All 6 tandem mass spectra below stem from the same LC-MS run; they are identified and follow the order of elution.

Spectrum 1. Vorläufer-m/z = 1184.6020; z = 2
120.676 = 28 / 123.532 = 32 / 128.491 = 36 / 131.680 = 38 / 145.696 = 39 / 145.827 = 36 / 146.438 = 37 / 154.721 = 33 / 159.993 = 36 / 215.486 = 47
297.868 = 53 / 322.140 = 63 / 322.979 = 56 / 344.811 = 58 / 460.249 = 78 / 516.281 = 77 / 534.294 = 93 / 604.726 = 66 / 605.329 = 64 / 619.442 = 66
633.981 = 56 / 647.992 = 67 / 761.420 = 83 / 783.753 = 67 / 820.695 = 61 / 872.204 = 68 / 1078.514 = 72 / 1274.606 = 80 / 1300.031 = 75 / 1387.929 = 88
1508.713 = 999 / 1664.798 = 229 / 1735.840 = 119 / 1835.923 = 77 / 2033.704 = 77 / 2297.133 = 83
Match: LVSYAVAGVPHETMGEGPIPSTR
ID confidence: fairly high, 90%
Elemental formula: C104H166N28O33S; Calculated mass: 2367.1893 Da; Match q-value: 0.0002; Protein match: Acetyl-CoA acetyltransferase (THSYN_06770, A0A2K8U520); Location: 276-298
Identified fragments: 322.140 [internal-SYA], 460.249 [y4], 516.281 [b5-18], 534.294 [b5], 761.420 [b8], 1078.514 [y21^2], 1274.606 [y12], 1508.713 [y14], 1664.798 [y16], 1735.840 [y17]

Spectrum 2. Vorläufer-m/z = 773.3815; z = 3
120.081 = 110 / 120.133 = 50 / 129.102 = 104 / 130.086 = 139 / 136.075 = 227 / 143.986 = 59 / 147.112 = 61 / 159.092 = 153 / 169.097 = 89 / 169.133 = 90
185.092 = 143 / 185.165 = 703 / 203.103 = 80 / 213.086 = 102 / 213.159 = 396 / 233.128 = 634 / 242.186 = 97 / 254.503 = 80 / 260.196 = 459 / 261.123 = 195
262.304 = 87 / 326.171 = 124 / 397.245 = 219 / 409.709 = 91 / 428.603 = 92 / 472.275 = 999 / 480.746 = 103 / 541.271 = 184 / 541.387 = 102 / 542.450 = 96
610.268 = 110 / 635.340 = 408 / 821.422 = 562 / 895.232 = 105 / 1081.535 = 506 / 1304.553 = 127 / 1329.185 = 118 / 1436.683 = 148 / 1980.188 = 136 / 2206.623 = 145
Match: VLTTPYGSETTSPYWYPDLK
ID confidence: fairly high, 90%
Elemental formula: C109H156N22O34; Calculated mass: 2317.1154 Da; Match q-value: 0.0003; Protein match: Alkaline phosphatase (THSYN_12285, A0A2K8U7W5); Location: 581-600
Identified fragments: 129.102 [y1-18], 130.086 [y1-17], 136.075 [imm(Y)], 147.112 [y1], 159.092 [imm(W)], 185.092 [internal-SP], 185.165 [a2], 203.103 [internal-TT], 213.086 [internal-PD], 213.159 [b2], 233.128 [internal-PY-28], 242.186 [y2-18], 260.196 [y2], 261.123 [internal-PY], 326.171 [internal-PDL], 397.245 [b4-18], 472.275 [y4], 541.271 [y8^2], 610.268 [internal-PYWY], 635.340 [y5], 821.422 [y6], 1081.535 [y8]

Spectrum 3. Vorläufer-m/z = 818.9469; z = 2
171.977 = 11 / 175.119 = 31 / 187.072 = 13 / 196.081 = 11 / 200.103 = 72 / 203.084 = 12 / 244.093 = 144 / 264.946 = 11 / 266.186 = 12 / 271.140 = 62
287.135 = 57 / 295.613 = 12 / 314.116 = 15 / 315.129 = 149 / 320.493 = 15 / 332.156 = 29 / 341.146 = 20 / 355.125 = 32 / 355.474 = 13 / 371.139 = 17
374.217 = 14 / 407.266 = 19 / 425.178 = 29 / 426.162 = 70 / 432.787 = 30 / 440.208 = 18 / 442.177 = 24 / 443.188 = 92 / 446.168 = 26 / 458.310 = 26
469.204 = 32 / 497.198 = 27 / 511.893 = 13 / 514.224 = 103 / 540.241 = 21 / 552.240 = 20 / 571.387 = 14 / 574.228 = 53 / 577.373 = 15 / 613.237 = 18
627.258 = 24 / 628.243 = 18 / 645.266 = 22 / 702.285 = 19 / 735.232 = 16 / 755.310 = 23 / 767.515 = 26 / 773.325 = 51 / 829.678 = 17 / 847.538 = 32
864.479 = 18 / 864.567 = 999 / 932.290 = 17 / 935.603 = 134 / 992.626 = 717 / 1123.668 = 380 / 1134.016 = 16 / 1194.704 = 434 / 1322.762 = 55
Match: AGDAQAMGAPPVLGLLR
ID confidence: high, 99%
Elemental formula: C71H121N21O21S; Calculated mass: 1635.8767 Da; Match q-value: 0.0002; Protein match: Rap1a immunity protein domain-containing protein (THSYN_23535, A0A2K8UDI5); Location: 107-123
Identified fragments: 175.119 [y1], 187.072 [internal-DA], 200.103 [internal-AQ], 203.084 [internal-AM], 244.093 [b3], 271.140 [internal-AQA], 287.135 [a4], 315.129 [b4], 407.266 [internal-PPVL], 425.178 [b5-18], 426.162 [b5-17], 432.787 [y8^2], 443.188 [b5], 458.310 [y4], 497.198 [b6-17], 514.224 [b6], 571.387 [y5], 577.373 [internal-PPVLGL], 627.258 [b7-18], 628.243 [b7-17], 645.266 [b7], 702.285 [b8], 755.310 [b9-18], 767.515 [y7], 773.325 [b9], 847.538 [y8-17], 864.567 [y8], 935.603 [y9], 992.626 [y10], 1123.668 [y11], 1194.704 [y12], 1322.762 [y13]

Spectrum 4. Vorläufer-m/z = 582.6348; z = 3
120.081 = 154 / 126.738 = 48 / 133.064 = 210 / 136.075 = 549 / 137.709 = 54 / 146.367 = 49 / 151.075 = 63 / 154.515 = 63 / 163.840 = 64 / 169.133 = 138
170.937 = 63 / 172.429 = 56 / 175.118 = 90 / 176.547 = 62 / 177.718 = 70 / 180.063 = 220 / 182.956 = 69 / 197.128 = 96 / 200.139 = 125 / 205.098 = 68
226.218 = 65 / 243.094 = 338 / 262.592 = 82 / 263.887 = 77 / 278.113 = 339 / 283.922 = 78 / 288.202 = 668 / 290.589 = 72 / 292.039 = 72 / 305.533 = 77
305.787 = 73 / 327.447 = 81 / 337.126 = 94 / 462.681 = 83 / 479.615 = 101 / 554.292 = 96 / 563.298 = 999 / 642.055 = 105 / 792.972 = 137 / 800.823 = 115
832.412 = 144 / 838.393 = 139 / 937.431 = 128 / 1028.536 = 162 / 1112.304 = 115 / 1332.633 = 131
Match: GGYFPVPPVDSLNDLR
ID confidence: fairly high, 90%
Elemental formula: C80H120N20O24; Calculated mass: 1744.8784 Da; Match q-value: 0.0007; Protein match: Glutamine synthetase (THSYN_00045, A0A2K8U1V3); Location: 176-191
Identified fragments: 120.081 [imm(F)], 136.075 [imm(Y)], 169.133 [internal-PV-28], 175.118 [y1], 197.128 [internal-PV], 278.113 [b3], 288.202 [y2], 554.292 [y10-18^2], 563.298 [y10^2], 832.412 [y7], 1028.536 [y9]

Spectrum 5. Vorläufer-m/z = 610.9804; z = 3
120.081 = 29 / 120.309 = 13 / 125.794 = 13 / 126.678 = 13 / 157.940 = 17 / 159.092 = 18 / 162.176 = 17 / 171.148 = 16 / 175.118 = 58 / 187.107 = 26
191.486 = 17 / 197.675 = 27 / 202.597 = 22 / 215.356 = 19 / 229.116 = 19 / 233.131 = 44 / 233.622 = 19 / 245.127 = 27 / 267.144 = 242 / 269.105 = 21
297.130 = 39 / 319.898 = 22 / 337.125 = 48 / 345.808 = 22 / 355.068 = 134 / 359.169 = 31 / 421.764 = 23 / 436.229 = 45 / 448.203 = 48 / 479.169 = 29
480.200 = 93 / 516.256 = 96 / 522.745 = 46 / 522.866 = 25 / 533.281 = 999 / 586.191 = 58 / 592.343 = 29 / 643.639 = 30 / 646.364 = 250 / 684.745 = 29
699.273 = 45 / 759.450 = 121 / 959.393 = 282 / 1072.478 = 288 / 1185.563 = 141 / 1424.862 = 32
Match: MLIDHM[+15.9949]SDILLPFNR
ID confidence: fairly high, 85%
Elemental formula: C81H131N21O23S2; Calculated mass: 1829.9168 Da; Protein match: UDP-N-acetylglucosamine 2-epimerase (Non-hydrolyzing) (THSYN_28790, A0A2K8UG42); Location: 133-147
Identified fragments: 120.081 [imm(F)], 175.118 [y1], 229.116 [internal-ID], 245.127 [internal-PF], 267.144 [y4^2], 359.169 [internal-PFN], 436.229 [y3], 480.200 [b8^2], 516.256 [y4-17], 533.281 [y4], 646.364 [y5], 759.450 [y6], 959.393 [b8], 1072.478 [b9], 1185.563 [b10]

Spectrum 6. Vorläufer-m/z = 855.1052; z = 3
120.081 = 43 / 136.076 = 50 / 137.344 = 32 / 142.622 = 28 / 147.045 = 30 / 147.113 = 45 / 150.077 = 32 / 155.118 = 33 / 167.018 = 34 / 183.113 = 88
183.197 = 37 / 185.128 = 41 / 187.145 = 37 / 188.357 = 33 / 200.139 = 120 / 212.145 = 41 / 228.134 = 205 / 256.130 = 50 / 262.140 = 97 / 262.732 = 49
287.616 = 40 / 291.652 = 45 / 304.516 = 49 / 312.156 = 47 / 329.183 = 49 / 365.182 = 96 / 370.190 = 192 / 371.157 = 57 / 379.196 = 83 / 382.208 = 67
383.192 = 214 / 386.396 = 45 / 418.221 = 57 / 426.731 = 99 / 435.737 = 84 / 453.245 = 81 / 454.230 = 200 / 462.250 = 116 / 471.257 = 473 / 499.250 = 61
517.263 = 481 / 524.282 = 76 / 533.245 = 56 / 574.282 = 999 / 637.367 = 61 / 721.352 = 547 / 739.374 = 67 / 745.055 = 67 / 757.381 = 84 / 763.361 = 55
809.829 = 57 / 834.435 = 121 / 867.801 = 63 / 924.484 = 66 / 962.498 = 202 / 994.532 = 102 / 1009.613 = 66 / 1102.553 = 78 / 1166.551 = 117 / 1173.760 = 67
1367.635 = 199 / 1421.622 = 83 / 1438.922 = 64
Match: QVTAAANTIAAIANSGM[+15.9949]GALFGPGTDK
ID confidence: fairly high, 90%
Elemental formula: C109H179N31O38S; Calculated mass: 2562.2748 Da; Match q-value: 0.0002; Protein match: Cytochrome C (THSYN_19160, A0A2K8UB89); Location: 61-87
Identified fragments: 120.081 [imm(F)], 147.113 [y1], 185.128 [internal-IA], 200.139 [a2], 228.134 [b2], 256.130 [internal-PGT], 262.140 [y2], 312.156 [b3-17], 329.183 [b3], 371.157 [internal-PGTD], 382.208 [b4-18], 383.192 [b4-17], 453.245 [y9^2], 454.230 [b5-17], 471.257 [b5], 499.250 [y5-18], 517.263 [y5], 524.282 [b6-18], 574.282 [y6], 721.352 [y7], 739.374 [b8-18], 757.381 [b8], 834.435 [y8], 924.484 [b10-17], 962.498 [y10], 994.532 [b11-18], 1102.553 [y12-64], 1166.551 [y12], 1367.635 [y14], 1421.622 [y15-17]

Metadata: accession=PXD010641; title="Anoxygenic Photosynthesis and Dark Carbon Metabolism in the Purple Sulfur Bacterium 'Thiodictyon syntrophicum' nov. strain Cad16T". Sample: Candidatus Thiodictyon syntrophicum str. Cad16. Protease: trypsin. Instrument: Q Exactive; fragmentation: HCD.